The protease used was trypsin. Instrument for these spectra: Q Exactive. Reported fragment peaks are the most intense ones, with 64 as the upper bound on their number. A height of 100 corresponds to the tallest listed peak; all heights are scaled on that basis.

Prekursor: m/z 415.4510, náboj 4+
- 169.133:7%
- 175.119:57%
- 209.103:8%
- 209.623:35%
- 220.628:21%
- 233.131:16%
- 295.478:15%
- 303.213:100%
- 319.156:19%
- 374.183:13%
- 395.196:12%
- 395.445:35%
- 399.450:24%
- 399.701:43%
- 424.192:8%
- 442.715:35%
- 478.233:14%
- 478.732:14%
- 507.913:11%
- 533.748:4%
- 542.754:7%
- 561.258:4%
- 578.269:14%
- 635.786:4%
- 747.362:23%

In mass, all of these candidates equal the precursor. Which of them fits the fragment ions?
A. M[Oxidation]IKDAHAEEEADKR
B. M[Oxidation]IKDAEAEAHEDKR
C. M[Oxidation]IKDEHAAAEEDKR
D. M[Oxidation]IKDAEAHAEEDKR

Answer: D (M[Oxidation]IKDAEAHAEEDKR). Matched b and y ions per candidate: 9 for A, 11 for B, 8 for C and 13 for D.

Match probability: 99%
Fragment annotation: 175.119: y1; 303.213: y2; 209.623: y3++; 747.362: y6; 374.183: y6++; 442.715: y7++; 295.478: y7+++; 478.233: y8++; 319.156: y8+++; 542.754: y9++; 578.269: y10++; 635.786: y11++; 424.192: y11+++; 533.748: y9-H2O++; 233.131: a2; 399.450: precursor-CH4SO++++; 209.103: internal AH; 399.701: precursor-CH4SO++++ iso1; 478.732: y8++ iso1